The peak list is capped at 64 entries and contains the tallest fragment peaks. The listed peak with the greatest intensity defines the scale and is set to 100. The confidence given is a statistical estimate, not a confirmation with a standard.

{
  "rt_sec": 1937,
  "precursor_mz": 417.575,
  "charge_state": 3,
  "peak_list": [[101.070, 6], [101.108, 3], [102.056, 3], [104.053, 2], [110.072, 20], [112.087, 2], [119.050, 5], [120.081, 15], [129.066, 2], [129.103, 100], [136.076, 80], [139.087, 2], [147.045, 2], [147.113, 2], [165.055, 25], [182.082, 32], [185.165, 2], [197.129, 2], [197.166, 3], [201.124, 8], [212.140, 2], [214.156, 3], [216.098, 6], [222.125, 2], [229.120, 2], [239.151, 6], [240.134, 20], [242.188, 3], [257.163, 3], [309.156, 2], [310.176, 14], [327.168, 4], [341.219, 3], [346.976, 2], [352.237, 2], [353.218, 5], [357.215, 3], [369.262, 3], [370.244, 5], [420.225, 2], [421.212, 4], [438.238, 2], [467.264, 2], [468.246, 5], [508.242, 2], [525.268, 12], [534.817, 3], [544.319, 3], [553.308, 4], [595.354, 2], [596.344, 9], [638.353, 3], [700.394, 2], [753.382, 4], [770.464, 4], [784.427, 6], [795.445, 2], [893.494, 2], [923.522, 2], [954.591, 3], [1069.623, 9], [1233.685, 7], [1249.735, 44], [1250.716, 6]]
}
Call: KQLKDLSQKY - 0.99
Chemical formula: C56H95N15O17; Calculated mass: 1249.7030 Da; Protein match: Uveal autoantigen with coiled-coil domains and ankyrin repeats (UACA, Q9BZF9); Protein positions: 1070-1079; Taxon: Homo sapiens
Fragment ions: y1 (182.082); y2 (310.176); y3 (438.238); y4 (525.268); y5 (638.353); y6 (753.382); b2 (257.163); b3 (370.244); b9 (1069.623); y3-H2O (420.225); y3-NH3 (421.212); y4-NH3 (508.242); y9-NH3++ (553.308); b2-H2O (239.151); b2-NH3 (240.134); b2-H2O++ (120.081); b3-H2O (352.237); b3-NH3 (353.218); b5-H2O (595.354); b5-NH3 (596.344); b8-H2O (923.522); a1 (101.108); precursor (1250.716); int LS (201.124); int SQ (216.098); int DL (229.120); int LK (242.188); int LKD (357.215); immonium Q (101.070); immonium Y (136.076)

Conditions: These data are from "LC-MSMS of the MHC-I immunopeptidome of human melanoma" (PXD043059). The sample originates from Homo sapiens. Experimental condition: extract: MHC class I immunoprecipitated peptides. The peptides were not produced by a protease digestion step. The instrument was orbitrap.